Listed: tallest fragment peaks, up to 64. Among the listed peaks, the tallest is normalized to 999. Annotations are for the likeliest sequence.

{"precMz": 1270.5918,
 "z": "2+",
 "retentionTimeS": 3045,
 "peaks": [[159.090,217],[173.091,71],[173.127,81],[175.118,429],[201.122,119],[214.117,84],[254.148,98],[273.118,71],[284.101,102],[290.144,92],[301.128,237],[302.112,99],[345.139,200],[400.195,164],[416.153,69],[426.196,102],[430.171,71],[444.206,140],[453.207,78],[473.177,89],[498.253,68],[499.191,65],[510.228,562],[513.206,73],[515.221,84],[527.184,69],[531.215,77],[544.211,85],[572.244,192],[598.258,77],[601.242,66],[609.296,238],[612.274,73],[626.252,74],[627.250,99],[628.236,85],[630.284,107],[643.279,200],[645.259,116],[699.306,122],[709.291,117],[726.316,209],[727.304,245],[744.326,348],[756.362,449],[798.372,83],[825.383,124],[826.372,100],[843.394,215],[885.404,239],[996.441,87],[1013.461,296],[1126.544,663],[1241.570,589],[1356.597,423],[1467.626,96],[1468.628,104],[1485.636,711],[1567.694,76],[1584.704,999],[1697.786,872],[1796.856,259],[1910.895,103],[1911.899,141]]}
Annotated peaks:
1584.704,y13
1697.786,y14
1485.636,y12
1126.544,y9
1241.570,y10
510.228,y4
756.362,y6
175.118,y1
1356.597,y11
744.326,b7
1013.461,y8
1796.856,y15
727.304,b7-NH3
885.404,y7
609.296,y5
301.128,internal WN
159.090,imm. W
843.394,b8
726.316,b7-H2O
345.139,internal TAGD
400.195,internal WNV
1911.899,y16 13C
444.206,b5
825.383,b8-H2O
201.122,b2
630.284,b6
1468.628,y12-H2O 13C
1910.895,y16
426.196,b5-H2O
826.372,b8-NH3
302.112,internal DW
254.148,b3-H2O
1467.626,y12-H2O
290.144,y2
473.177,internal GDWN
996.441,y8-NH3
515.221,internal DWNV
214.117,internal NV
173.127,a2
453.207,y3
612.274,b6-H2O
173.091,internal TA
430.171,internal AGDW
273.118,y2-NH3
416.153,internal DWN
Assignment: VTAGDWNVIVEDDIQEFVGYDR
Assignment confidence: 0.99
PTMs: none
Elemental formula: C113H166N28O39
Mass error: -6.9 ppm
Matched intensity: 85%
Backbone bonds with an ion: 18 of 21
Taxon: Flavobacterium johnsoniae
Neutral mass: 2539.169 Da

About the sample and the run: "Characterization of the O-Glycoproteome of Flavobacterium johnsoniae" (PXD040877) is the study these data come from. The sample was obtained from Flavobacterium johnsoniae UW101. Sample details: strain: UW101; material: soluble fraction; extract: SDS-PAGE gel bands, trypsin digest. Enzyme: trypsin. MS used: Orbitrap Fusion Lumos.